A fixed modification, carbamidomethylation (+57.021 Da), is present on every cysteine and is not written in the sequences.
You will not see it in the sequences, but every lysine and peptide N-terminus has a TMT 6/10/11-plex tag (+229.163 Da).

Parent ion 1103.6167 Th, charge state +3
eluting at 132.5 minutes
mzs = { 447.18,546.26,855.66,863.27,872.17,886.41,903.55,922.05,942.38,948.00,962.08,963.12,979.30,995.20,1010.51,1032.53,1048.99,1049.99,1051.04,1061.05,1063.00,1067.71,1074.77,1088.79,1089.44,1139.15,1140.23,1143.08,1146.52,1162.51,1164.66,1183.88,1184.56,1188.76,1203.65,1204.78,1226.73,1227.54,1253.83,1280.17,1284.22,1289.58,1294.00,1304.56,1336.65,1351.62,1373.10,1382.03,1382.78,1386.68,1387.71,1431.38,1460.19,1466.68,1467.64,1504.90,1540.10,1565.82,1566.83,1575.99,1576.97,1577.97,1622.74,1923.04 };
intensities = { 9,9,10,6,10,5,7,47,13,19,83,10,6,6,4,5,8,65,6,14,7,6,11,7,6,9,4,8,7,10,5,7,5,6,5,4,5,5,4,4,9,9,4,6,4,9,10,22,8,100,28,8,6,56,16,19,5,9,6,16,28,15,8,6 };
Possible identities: {"ATGSPVSIFVYDVKPGAEEQTQVAK": 0.99}
PTMs: only the fixed ones; Elemental formula: C141[13C]12H245N32[15N]3O45; Calculated monoisotopic mass: 3307.8272 Da; Precursor mass error: +0.3 ppm; Matched intensity: 61%; Observed mass: 3307.828 Da; Order taken from the database: T2-V6, S7-I8, G16-A17, Q20-V23, A24-K25
Fragment matches:
447.18 y2
903.55 y6
1032.53 y7
1289.58 y10
1386.68 y11
922.05 y13++
1061.05 y15++
1184.56 y17++
1284.22 y19++
1504.90 y24++
942.38 b8
1089.44 b9
1188.76 b10
1351.62 b11
1466.68 b12
1565.82 b13
1923.04 b14
962.08 b14++
1010.51 b15++
1074.77 b17++
1139.15 b18++
1203.65 b19++
886.41 y6-NH3
546.26 y3 or b4
1373.10 b22-H2O++ or y21-H2O++
1382.03 b22++ or y21++
1387.71 y11 isotope
1467.64 b12 isotope
1566.83 b13 isotope

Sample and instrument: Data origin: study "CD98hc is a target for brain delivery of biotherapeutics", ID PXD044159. The sample was sourced from Homo sapiens. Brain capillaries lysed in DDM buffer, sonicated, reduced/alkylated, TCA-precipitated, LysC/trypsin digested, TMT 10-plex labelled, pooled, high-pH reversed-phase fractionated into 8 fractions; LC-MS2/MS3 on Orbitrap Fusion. Protease used: trypsin. Setup: Orbitrap Fusion, CID. The fragment scans are low resolution (about ±0.5 m/z).